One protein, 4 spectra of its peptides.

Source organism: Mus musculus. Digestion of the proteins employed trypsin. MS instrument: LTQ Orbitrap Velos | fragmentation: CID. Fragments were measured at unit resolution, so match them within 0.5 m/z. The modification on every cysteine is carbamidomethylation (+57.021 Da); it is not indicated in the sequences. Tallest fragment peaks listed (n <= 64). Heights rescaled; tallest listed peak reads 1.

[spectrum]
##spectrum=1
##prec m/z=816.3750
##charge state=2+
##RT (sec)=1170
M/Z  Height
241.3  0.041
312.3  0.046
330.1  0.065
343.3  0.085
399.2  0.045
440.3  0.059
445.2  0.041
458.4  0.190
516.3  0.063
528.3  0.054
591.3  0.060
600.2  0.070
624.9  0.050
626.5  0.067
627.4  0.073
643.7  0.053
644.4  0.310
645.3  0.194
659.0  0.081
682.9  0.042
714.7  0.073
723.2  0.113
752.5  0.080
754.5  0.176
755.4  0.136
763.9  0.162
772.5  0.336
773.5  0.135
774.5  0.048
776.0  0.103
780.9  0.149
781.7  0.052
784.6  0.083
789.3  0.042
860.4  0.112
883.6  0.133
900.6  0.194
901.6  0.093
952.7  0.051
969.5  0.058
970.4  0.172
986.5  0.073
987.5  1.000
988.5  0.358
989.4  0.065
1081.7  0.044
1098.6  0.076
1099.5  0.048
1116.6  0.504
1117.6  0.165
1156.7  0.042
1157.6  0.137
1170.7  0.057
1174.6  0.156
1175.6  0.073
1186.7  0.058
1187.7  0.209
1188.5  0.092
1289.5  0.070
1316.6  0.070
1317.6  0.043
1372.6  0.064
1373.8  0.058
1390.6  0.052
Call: VSEEAESQQWDTSK[Label:13C(6)15N(2)] 99%
Labelled peaks:
  343.3 y3
  440.3 y4-H2O
  445.2 b4
  458.4 y4
  516.3 b5
  644.4 y5
  645.3 b6
  659.0 y11²⁺
  754.5 y6-H2O
  772.5 y6
  773.5 y6 isotope
  860.4 b8
  900.6 y7
  901.6 y7 isotope
  969.5 y8-H2O
  970.4 b9-H2O or y8-NH3
  987.5 y8
  1098.6 y9-H2O
  1116.6 y9
  1117.6 y9 isotope
  1156.7 b10-H2O
  1157.6 b10-NH3
  1170.7 y10-NH3
  1174.6 b10
  1175.6 b10 isotope
  1187.7 y10
  1188.5 y10 isotope
  1316.6 y11
  1317.6 y11 isotope
  1372.6 b12-H2O
  1390.6 b12

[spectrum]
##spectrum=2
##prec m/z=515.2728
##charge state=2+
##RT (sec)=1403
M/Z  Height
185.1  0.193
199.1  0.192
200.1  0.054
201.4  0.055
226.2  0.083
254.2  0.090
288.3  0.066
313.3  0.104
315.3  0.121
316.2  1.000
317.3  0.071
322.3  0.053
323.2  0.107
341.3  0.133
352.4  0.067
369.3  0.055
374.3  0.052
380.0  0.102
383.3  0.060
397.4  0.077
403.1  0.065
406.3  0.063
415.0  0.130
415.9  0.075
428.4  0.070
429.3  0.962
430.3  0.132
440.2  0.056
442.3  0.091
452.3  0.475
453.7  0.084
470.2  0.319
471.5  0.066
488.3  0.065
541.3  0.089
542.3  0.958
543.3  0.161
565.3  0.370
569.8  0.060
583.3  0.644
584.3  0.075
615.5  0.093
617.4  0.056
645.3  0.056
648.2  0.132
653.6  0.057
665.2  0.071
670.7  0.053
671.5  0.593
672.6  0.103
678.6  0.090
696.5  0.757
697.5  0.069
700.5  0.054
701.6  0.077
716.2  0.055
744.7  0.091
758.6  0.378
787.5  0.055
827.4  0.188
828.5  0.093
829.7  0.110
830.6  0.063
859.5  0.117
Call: EAASELLMR[Label:13C(6)15N(4)] 99%
Labelled peaks:
  185.1 y1
  254.2 b3-H2O
  316.2 y2
  341.3 b4-H2O
  380.0 y6²⁺
  429.3 y3
  430.3 y3 isotope
  470.2 b5-H2O
  488.3 b5
  542.3 y4
  543.3 y4 isotope
  583.3 b6-H2O
  584.3 b6-H2O isotope
  671.5 y5
  672.6 y5 isotope
  696.5 b7-H2O
  697.5 b7-H2O isotope
  758.6 y6
  827.4 b8-H2O
  828.5 b8-H2O isotope
  829.7 y7
  830.6 y7 isotope

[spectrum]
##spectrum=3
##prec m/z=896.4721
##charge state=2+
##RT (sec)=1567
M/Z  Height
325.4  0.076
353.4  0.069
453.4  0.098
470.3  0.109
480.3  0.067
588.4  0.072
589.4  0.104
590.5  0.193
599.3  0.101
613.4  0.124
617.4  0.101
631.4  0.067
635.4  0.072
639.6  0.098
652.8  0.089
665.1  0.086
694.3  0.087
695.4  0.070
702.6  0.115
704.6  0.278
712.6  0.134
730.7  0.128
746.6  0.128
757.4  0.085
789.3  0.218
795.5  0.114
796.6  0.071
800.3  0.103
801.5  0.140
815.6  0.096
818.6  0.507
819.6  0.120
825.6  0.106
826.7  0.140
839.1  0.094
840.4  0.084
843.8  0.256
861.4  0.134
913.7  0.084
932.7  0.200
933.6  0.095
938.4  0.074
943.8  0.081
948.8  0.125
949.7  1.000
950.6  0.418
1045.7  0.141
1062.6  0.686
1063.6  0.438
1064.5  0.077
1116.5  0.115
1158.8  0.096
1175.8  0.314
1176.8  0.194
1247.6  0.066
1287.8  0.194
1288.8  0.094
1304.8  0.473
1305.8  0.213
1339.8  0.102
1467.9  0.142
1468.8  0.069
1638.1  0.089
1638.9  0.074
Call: DVSSVELLMNNHQGIK[Label:13C(6)15N(2)] 99%
Labelled peaks:
  325.4 y3
  453.4 y4
  588.4 y10²⁺
  589.4 a6
  590.5 y5
  599.3 b6-H2O
  617.4 b6
  702.6 y12²⁺ or a7
  704.6 y6
  712.6 b7-H2O
  801.5 y7-NH3
  815.6 a8
  818.6 y7
  819.6 y7 isotope
  825.6 b8-H2O
  839.1 y15²⁺
  932.7 y8-NH3
  933.6 y8-NH3 isotope
  949.7 y8
  950.6 y8 isotope
  1045.7 y9-NH3
  1062.6 y9
  1063.6 y9 isotope
  1158.8 y10-NH3
  1175.8 y10
  1176.8 y10 isotope
  1287.8 y11-NH3
  1288.8 y11-NH3 isotope
  1304.8 y11
  1305.8 y11 isotope
  1339.8 b12
  1467.9 b13
  1468.8 b13 isotope
  1638.1 b15
  1638.9 b15 isotope

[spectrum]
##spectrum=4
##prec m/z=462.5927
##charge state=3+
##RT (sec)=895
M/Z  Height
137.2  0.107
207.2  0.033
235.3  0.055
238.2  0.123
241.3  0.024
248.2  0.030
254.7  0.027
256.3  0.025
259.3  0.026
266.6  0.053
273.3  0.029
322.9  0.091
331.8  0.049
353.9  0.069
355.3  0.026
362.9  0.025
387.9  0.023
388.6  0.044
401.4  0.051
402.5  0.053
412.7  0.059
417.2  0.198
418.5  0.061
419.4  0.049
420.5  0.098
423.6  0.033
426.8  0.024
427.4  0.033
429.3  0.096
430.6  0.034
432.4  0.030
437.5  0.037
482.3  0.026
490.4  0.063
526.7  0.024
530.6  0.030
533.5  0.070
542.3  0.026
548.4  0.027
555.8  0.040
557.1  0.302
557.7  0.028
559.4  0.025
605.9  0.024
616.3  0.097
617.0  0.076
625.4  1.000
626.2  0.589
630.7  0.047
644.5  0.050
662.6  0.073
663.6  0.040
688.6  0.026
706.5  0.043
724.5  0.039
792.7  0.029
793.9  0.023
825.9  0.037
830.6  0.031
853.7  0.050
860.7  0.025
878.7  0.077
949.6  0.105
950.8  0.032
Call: K[Label:13C(6)15N(2)]HYASEEIK[Label:13C(6)15N(2)]EK[Label:13C(6)15N(2)] 99%
Labelled peaks:
  137.2 y1-H2O
  322.9 y5-H2O²⁺ or b8³⁺
  402.5 y3-H2O
  420.5 y3
  427.4 b7²⁺
  437.5 b3
  490.4 b4-H2O
  533.5 y4
  557.1 y9²⁺
  616.3 b10²⁺ or y10-H2O²⁺
  625.4 y10²⁺
  662.6 y5
  663.6 y5 isotope
  724.5 b6
  853.7 b7
  878.7 y7
  949.6 y8
  950.8 y8 isotope

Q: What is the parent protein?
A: Spectrin beta chain, non-erythrocytic 1 (Sptbn1, Q62261).